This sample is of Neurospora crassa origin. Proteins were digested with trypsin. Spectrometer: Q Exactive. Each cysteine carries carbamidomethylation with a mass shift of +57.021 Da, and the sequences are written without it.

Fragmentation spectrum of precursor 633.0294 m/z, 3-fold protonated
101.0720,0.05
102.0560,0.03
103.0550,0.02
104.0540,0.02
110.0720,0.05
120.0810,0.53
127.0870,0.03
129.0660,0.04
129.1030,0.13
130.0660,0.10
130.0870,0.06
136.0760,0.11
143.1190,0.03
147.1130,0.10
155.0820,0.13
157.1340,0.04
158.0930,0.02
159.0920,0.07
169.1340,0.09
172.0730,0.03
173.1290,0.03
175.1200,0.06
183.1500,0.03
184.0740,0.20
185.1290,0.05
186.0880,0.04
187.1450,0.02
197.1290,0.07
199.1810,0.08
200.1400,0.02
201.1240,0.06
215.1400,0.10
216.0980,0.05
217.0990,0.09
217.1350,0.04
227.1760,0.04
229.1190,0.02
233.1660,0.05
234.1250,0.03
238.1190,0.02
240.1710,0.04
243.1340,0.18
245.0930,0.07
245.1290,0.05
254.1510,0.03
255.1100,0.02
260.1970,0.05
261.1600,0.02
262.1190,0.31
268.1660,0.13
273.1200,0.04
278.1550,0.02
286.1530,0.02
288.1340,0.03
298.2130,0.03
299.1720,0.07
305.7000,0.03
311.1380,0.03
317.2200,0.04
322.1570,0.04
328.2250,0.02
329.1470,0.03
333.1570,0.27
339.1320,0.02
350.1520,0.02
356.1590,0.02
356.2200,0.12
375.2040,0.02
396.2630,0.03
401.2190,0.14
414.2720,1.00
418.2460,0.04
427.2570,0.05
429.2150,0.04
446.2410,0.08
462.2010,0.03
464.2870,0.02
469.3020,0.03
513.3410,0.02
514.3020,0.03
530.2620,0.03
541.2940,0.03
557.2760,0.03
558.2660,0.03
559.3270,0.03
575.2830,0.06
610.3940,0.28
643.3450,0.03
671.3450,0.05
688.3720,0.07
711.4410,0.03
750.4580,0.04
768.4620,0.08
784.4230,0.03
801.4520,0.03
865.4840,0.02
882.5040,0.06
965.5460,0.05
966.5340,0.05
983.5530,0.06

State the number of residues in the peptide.
Peptide length = 18 residues.

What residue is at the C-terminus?
Lysine, symbol K.

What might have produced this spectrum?
FNAIIELITNGTPVPGIK (prob. 99%)

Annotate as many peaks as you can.
* 102.06 = immonium E
* 120.08 = immonium F
* 127.09 = internal-PG-CO
* 129.10 = y1-H2O
* 130.09 = y1-NH3
* 147.11 = y1
* 155.08 = internal-PG
* 157.13 = internal-AI-CO
* 158.09 = internal-NA-CO
* 169.13 = internal-PV-CO
* 172.07 = internal-NG
* 185.13 = internal-AI
* 186.09 = internal-NA
* 187.15 = internal-IT-CO
* 197.13 = internal-PV
* 199.18 = internal-II-CO
* 215.14 = internal-IT
* 216.10 = internal-TN
* 227.18 = internal-II
* 234.13 = a2
* 243.13 = internal-IE
* 245.09 = b2-NH3
* 254.15 = internal-VPG
* 255.11 = internal-TNG-H2O
* 260.20 = y2
* 262.12 = b2
* 268.17 = internal-PGI
* 273.12 = internal-TNG
* 298.21 = internal-AII
* 299.17 = internal-NAI
* 305.70 = y6²⁺
* 317.22 = y3
* 328.23 = internal-LIT
* 333.16 = b3
* 356.22 = y7²⁺
* 396.26 = y4-H2O
* 414.27 = y4
* 418.25 = a4
* 427.26 = internal-AIIE
* 429.22 = b4-NH3
* 446.24 = b4
* 464.29 = internal-PVPGI
* 469.30 = internal-IIEL
* 513.34 = y5
* 559.33 = b5
* 610.39 = y6
* 671.35 = b6-NH3
* 688.37 = b6
* 711.44 = y7
* 750.46 = y8-H2O
* 768.46 = y8
* 784.42 = b7-NH3
* 801.45 = b7
* 865.48 = y9-NH3
* 882.50 = y9
* 965.55 = y10-H2O
* 966.53 = y10-NH3
* 983.55 = y10

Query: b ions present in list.
b2, b3, b4, b5, b6 and b7.

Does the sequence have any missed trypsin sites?
No, none.

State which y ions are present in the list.
y1, y2, y3, y4, y5, y6, y7, y8, y9 and y10.

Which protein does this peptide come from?
Uncharacterized protein (NCU01766, V5INI4), residues 165 to 182.